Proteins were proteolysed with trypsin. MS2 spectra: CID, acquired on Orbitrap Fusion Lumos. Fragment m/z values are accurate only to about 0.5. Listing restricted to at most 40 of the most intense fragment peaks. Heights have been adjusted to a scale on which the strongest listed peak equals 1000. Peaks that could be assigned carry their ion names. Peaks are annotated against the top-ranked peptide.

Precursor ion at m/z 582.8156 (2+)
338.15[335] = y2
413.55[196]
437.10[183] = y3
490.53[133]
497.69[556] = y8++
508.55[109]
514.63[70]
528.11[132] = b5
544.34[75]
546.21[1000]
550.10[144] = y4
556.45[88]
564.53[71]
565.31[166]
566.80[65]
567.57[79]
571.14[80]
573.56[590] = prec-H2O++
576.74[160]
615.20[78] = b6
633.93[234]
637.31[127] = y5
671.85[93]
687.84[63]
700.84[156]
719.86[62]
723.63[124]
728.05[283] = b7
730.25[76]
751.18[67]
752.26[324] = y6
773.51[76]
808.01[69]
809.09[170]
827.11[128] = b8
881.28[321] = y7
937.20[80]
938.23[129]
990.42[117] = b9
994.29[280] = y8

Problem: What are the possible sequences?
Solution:
* GIIEDSIVYR (99%)

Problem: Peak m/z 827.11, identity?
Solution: The ion at m/z 827.11 is b8, corresponding to the first 8 residues (GIIEDSIV), charge 1+.

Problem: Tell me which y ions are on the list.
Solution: y2, y3, y4, y5, y6, y7 and y8.

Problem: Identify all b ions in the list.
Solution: b5, b6, b7, b8 and b9.

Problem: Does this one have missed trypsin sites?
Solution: No site was missed.